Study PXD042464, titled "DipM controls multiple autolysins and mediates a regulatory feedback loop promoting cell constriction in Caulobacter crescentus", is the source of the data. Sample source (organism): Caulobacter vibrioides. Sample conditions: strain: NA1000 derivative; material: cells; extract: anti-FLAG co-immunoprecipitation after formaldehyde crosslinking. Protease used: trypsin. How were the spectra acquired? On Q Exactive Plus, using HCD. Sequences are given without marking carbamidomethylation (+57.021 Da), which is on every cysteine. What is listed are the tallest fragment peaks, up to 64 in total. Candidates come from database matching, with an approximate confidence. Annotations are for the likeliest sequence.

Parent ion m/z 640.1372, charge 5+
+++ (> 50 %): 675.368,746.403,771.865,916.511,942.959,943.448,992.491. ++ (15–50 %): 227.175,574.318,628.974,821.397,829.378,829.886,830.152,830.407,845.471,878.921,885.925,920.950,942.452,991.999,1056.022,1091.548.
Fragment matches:
y6: 574.318
y7 +T: 675.368
y8 +A: 746.403
y9 +V: 845.471
y10 +A: 916.511
b2 +LL: 227.175
b16++: 942.452
b17++ +V: 991.999
b18++ +Q: 1056.022
b19++ +A: 1091.548
Peptide: LLDPPLHEFLPHTEEDVQAVAVATGLDAAK
P(correct): 90%
Formula: C144H226N36O46 | Monoisotopic mass: 3195.6452 Da | Share of listed intensity explained: 46% | Bond coverage: 10 of 29 | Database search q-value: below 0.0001 | Organism: Caulobacter vibrioides | Measured neutral mass: 3195.650 Da